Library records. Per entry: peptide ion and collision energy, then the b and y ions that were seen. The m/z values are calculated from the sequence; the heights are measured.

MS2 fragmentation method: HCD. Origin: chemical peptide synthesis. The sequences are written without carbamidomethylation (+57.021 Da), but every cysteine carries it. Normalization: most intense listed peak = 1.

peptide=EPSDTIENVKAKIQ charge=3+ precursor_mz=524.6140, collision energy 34
147.076, 1.00 = y1; 227.103, 0.04 = b2; 260.160, 0.44 = y2; 294.197, 0.09 = y5²⁺; 343.732, 0.07 = y6²⁺
388.255, 0.25 = y3; 400.753, 0.31 = y7²⁺; 459.293, 0.56 = y4; 465.274, 0.78 = y8²⁺; 521.816, 0.62 = y9²⁺
572.340, 0.69 = y10²⁺; 587.388, 0.67 = y5; 629.854, 0.29 = y11²⁺; 643.293, 0.04 = b6; 673.370, 0.45 = y12²⁺
686.456, 0.18 = y6; 800.499, 0.25 = y7; 929.541, 0.35 = y8; 1042.625, 0.05 = y9

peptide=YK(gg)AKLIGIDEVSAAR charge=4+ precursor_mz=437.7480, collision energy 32
136.074, 0.10 = imm. Y; 175.119, 0.13 = y1; 202.616, 0.04 = y4²⁺; 246.156, 0.13 = y2; 317.193, 0.20 = y3
359.716, 0.01 = b5²⁺; 404.225, 1.00 = y4; 416.258, 0.01 = b6²⁺; 444.769, 0.02 = b7²⁺; 501.311, 0.01 = b8²⁺
503.294, 0.12 = y5; 558.824, 0.03 = b9²⁺; 605.341, 0.04 = b4; 632.336, 0.04 = y6; 718.425, 0.10 = b5
747.363, 0.03 = y7; 831.509, 0.10 = b6; 888.530, 0.08 = b7; 917.469, 0.01 = y9; 1001.614, 0.02 = b8
1116.641, 0.03 = b9

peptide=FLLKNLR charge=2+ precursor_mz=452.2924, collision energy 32
175.119, 0.14 = y1; 261.160, 0.23 = b2; 265.674, 0.04 = y4²⁺; 288.203, 0.04 = y2; 322.216, 0.13 = y5²⁺
378.758, 0.16 = y6²⁺; 402.246, 0.21 = y3; 530.341, 0.53 = y4; 643.425, 1.00 = y5; 756.509, 0.14 = y6

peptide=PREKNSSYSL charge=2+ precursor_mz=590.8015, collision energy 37
132.102, 0.47 = y1; 219.134, 1.00 = y2; 254.161, 0.28 = b2; 356.690, 0.38 = b6²⁺; 382.197, 0.38 = y3
383.204, 0.12 = b3; 400.206, 0.27 = b7²⁺; 481.738, 0.17 = b8²⁺; 511.299, 0.14 = b4; 525.254, 0.26 = b9²⁺
625.342, 0.33 = b5; 712.374, 0.30 = b6; 799.406, 0.45 = b7; 962.469, 0.45 = b8